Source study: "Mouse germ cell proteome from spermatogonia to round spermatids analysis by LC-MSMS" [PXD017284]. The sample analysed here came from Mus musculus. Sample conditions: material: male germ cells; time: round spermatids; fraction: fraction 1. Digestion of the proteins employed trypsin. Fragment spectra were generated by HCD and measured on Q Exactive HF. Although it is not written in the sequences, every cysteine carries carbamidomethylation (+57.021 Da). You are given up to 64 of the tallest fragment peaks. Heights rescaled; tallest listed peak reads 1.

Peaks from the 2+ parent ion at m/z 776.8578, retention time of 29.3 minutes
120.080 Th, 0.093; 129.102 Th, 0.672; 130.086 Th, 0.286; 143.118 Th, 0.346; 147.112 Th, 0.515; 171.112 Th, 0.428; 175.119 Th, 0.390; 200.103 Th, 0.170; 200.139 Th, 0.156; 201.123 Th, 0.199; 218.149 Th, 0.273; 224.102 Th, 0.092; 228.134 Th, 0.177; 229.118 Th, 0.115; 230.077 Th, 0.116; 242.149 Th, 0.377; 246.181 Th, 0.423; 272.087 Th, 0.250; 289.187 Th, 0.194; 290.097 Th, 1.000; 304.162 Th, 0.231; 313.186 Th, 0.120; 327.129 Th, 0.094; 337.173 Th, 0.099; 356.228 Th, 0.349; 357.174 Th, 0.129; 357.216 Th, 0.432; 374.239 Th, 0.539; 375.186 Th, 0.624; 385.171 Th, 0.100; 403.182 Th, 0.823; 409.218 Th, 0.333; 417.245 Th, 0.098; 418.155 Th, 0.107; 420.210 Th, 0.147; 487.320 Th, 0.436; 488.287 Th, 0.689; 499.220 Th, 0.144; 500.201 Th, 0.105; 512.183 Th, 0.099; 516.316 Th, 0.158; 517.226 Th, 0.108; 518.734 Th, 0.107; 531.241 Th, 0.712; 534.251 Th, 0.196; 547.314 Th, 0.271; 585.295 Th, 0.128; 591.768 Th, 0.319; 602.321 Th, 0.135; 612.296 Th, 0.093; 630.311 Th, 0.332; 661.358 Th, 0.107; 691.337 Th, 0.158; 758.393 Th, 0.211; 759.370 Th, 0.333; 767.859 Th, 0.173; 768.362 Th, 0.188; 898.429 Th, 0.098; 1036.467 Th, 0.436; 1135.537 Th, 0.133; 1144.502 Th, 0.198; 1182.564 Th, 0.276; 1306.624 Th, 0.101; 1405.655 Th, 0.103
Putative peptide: AALDDRYHSDFSR (0.90)
Elemental formula: C66H97N21O23 | Calculated monoisotopic mass: 1551.7066 Da | Intensity explained: 11% | Taxon: Mus musculus | Order not fixed by the main ion series: A1-D4, R6-D10, F11-S12
What each peak is:
ion	m/z
imm F	120.080
y1+	175.119
y3+	409.218
y8++	534.251
y9++	591.768
prec-H2O++	767.859
prec-H2O++ isotope	768.362
b10+	1144.502